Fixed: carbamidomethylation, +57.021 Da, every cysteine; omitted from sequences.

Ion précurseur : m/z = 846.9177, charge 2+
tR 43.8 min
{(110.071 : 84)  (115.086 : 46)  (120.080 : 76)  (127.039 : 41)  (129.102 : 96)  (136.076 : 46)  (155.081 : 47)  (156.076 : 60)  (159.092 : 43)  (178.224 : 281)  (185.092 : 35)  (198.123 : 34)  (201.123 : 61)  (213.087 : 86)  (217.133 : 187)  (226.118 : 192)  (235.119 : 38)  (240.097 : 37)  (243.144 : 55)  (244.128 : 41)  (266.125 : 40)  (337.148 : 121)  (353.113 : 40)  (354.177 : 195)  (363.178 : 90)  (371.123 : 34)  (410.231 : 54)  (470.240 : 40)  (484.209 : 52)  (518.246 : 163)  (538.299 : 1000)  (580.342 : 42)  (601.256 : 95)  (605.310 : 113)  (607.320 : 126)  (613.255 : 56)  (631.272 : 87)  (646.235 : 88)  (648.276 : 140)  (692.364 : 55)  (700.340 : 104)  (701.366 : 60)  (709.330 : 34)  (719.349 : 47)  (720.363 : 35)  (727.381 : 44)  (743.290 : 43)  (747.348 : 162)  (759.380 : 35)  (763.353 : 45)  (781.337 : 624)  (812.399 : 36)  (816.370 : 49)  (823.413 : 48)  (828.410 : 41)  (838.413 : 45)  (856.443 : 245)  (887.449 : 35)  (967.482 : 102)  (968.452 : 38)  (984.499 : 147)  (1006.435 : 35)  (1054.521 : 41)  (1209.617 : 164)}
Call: (pyro)-QQPFPQQPQLPHQH, 0.99
Modifications: cyclisation to pyroglutamate on the N-terminus | Molecular formula: C77H109N23O21 | Precursor error: +2.4 ppm | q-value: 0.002 | Organism: Hordeum vulgare | Measured neutral mass: 1691.821 Da | Stretches of unproven order: Q1-Q2, P5-Q6, Q9-L10, P11-Q13
Peak identities: 156.076 -> y1, 518.246 -> y4, 759.380 -> y6, 856.443 -> y7, 984.499 -> y8, 1209.617 -> y10, 605.310 -> y10^2+, 240.097 -> b2, 337.148 -> b3, 709.330 -> b6, 266.125 -> y2-H2O, 967.482 -> y8-NH3, 354.177 -> internal PQQ, 363.178 -> internal PHQ, 470.240 -> internal QPFP, 110.071 -> H immonium, 120.080 -> F immonium

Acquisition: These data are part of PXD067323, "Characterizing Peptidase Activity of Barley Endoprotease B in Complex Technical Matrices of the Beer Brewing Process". The study's record names Hordeum vulgare subsp. vulgare and Komagataella phaffii. Undigested sample; no protease applied. MS/MS on Orbitrap Fusion Lumos, fragmentation by HCD.